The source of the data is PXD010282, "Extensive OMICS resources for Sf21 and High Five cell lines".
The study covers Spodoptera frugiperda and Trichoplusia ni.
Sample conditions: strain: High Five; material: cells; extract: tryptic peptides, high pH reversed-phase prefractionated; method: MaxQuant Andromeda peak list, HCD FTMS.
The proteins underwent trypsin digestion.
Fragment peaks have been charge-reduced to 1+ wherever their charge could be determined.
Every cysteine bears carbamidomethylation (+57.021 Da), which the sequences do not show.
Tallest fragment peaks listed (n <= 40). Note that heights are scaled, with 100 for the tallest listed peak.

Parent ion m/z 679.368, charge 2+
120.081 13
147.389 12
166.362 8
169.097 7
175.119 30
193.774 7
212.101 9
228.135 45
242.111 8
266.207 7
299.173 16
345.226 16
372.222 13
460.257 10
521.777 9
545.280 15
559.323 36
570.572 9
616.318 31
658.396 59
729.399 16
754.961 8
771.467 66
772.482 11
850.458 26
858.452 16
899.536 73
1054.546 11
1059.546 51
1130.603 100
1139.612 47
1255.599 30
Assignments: 175.119 (y1); 345.226 (y3); 460.257 (y4); 559.323 (y5); 658.396 (y6); 771.467 (y7); 899.536 (y8); 1130.603 (y10); 228.135 (b2); 299.173 (b3); 521.777 (y9-17^2)
Proposed sequence: INACQLVVDAVR [99%]
Formula: C57H100N18O18S | Matched intensity: 56% | Precursor neutral mass: 1356.721 Da | Termini: one end was not made by the enzyme | Residues the ladder does not order: I1-N2, A10-V11